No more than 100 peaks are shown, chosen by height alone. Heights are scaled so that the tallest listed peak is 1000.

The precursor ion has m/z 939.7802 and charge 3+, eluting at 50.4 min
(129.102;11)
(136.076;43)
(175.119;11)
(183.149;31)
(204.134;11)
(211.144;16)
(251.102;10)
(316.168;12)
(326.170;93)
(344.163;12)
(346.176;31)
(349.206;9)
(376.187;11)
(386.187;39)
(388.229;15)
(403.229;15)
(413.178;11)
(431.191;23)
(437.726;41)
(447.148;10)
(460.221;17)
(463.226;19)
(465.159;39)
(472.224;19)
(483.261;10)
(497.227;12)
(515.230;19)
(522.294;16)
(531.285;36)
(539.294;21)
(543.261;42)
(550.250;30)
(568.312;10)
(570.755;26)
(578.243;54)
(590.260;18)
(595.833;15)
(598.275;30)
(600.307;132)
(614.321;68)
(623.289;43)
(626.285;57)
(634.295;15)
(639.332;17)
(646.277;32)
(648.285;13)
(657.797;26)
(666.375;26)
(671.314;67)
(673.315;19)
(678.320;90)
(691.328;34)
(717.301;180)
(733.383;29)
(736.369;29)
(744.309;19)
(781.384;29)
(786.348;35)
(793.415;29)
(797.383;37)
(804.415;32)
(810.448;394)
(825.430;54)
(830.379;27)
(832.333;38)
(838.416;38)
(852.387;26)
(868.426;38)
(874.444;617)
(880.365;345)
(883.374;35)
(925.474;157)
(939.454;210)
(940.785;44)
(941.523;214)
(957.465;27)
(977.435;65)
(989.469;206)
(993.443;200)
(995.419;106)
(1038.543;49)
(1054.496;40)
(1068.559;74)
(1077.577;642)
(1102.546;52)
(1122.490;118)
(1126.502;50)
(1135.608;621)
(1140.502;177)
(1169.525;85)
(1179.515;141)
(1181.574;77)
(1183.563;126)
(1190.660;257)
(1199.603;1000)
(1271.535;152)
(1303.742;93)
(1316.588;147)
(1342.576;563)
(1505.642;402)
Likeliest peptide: YSLFDPC[+57.0215]KEMAYIPLDPVM[+15.9949]QAQGK
Match confidence: almost certain, 99%
Share of listed intensity explained: 61%; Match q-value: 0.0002; Precursor neutral mass: 2816.319 Da; Residues the ladder does not order: Y1-S2, L3-D5, P6-C7, K8-E9, P17-V18, A21-Q22, G23-K24
Peak assignments: 129.102 (y1-18); 136.076 (immonium Y); 183.149 (int. IP-28); 204.134 (y2); 211.144 (int. IP); 251.102 (b2); 326.170 (int. PLD); 344.163 (int. PVM[+15.9949]); 346.176 (b3-18); 376.187 (int. LFD); 386.187 (int. PC[+57.0215]K); 403.229 (y4); 437.726 (y8(2+)); 460.221 (int. KEMA); 472.224 (int. PVM[+15.9949]Q); 497.227 (b8-18(2+)); 515.230 (int. PC[+57.0215]KE); 522.294 (int. PLDPV); 531.285 (y5); 543.261 (y10-17(2+)); 568.312 (y11-64(2+)); 570.755 (b9(2+)); 600.307 (y11(2+)); 614.321 (y6-64); 626.285 (b5); 671.314 (int. PVM[+15.9949]QAQ); 678.320 (y6); 717.301 (int. PC[+57.0215]KEMA); 810.448 (y8-64); 874.444 (y8); 883.374 (b7); 925.474 (y9-64); 989.469 (y9); 993.443 (b8-18); 1102.546 (y10); 1122.490 (b9-18); 1135.608 (y11-64); 1140.502 (b9); 1199.603 (y11); 1271.535 (b10); 1342.576 (b11); 1505.642 (b12)

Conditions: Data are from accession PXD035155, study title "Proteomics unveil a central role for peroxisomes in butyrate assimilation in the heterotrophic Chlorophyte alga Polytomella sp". The analysed material came from Polytomella sp. SAG 198.80. Conditions of this sample: strain: SAG 198.80; material: cells; medium: HAP medium with acetate (1 gC/L); time: exponential growth phase. Enzyme used for proteolysis: trypsin. The mass spectrometer used for acquisition was Q Exactive HF.